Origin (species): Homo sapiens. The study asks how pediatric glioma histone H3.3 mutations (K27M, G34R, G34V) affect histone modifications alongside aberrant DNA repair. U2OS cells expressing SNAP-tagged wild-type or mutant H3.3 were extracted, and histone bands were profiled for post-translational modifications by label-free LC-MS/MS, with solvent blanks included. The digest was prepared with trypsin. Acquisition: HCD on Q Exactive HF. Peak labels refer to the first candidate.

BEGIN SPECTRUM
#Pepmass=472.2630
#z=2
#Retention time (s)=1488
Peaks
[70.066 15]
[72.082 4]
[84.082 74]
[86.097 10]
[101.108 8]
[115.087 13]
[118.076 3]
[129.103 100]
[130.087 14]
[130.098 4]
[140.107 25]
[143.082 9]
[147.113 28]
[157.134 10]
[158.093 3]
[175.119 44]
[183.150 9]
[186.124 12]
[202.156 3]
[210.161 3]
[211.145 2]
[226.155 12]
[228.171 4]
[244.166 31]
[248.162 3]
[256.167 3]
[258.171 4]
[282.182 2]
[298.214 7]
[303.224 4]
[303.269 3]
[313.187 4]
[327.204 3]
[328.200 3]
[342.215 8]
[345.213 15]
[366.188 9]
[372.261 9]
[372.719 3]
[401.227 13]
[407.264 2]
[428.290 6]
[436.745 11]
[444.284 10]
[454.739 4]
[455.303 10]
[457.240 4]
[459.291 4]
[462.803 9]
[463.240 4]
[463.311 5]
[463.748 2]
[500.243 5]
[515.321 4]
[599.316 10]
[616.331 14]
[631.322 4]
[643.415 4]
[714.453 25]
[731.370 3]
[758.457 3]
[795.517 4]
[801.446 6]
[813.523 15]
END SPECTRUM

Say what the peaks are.
70.07 is imm. P, 72.08 is imm. V, 84.08 is imm. K-NH3, 101.11 is imm. K, 115.09 is a(2), 129.10 is y(1)-H2O, 130.09 is y(1)-NH3, 143.08 is b(2), 147.11 is y(1), 248.16 is y(2), 327.20 is y(3)-H2O, 328.20 is b(4), 345.21 is y(3), 372.72 is y(7)^2+, 401.23 is y(8)^2+, 436.75 is y(9)^2+, 444.28 is y(4), 463.75 is precursor-NH3^2+, 500.24 is b(6), 599.32 is b(7), 616.33 is y(6), 801.45 is y(8)

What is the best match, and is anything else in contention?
{"AAGKGDVPTK": "very high, 99%"}

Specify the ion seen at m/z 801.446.
The peak at m/z 801.446 belongs to y(8), i.e. the last 8 residues (GKGDVPTK), charge 1+.

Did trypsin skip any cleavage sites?
Missed cleavages: 1; C-terminal to K4.